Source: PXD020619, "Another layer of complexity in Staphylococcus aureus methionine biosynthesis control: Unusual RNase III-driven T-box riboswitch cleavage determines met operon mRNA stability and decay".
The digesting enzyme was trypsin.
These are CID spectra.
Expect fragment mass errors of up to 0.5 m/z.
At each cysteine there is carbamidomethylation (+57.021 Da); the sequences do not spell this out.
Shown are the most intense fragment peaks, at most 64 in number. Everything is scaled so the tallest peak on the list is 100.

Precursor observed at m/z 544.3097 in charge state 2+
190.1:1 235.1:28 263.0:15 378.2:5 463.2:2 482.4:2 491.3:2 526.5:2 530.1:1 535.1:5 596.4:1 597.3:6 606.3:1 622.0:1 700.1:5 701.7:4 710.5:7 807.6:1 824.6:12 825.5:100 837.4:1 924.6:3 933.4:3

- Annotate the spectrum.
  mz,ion
825.5,y7
235.1,a2
263.0,b2
710.5,y6
597.3,y5
378.2,b3
933.4,b8
924.6,y8
482.4,y4
491.3,b4
807.6,y7-H2O
606.3,b5

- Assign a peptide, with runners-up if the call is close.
  - YVDLDTLLK(+8), 99%

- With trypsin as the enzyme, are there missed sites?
  Count: 0.

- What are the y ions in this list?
  y4, y5, y6, y7 and y8.

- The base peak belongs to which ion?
  The ion y7 accounts for m/z 825.5: the last 7 residues (DLDTLLK), charge 1+.

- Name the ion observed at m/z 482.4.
  The signal at m/z 482.4 corresponds to y4, namely the last 4 residues (TLLK), charge 1+.